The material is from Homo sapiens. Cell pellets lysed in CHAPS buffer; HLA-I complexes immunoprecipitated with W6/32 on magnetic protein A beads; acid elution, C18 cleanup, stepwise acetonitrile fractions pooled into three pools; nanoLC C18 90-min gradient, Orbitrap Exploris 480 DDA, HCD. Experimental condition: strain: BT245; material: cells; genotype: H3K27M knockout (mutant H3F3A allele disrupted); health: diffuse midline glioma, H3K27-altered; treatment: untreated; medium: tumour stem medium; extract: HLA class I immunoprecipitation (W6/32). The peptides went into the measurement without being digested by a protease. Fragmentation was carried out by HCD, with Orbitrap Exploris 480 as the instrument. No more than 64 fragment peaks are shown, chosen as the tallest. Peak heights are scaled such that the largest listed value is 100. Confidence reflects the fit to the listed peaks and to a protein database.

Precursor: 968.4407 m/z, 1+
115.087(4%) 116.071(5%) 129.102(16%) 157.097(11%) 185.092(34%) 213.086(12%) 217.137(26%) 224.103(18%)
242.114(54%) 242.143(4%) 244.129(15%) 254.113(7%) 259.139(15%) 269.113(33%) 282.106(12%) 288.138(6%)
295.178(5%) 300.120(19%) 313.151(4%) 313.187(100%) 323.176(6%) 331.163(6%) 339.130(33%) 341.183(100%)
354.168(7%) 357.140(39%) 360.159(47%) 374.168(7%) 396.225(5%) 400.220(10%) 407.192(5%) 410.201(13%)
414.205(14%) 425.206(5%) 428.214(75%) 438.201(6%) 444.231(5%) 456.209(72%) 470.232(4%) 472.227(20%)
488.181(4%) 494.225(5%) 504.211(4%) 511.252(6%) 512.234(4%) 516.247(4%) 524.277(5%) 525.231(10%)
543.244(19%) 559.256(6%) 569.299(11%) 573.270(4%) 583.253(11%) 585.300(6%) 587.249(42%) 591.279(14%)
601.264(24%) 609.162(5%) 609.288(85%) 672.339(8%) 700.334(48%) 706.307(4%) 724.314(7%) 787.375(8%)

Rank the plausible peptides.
{"MIDPSGVSY": "99%"}

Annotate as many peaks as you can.
269.11 -> y2, 425.21 -> y4, 512.23 -> y5, 609.29 -> y6, 724.31 -> y7, 360.16 -> b3, 601.26 -> b6, 700.33 -> b7, 407.19 -> y4-H2O, 494.23 -> y5-H2O, 591.28 -> y6-H2O, 706.31 -> y7-H2O, 583.25 -> b6-H2O, 217.14 -> a2, 573.27 -> a6, 672.34 -> a7, 224.10 -> internal PSG-H2O, 242.11 -> internal PSG, 244.13 -> internal SGV, 282.11 -> internal DPS-H2O, 300.12 -> internal DPS, 331.16 -> internal SGVS, 341.18 -> internal PSGV, 357.14 -> internal DPSG, 428.21 -> internal PSGVS

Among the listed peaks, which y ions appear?
y2, y4, y5, y6 and y7.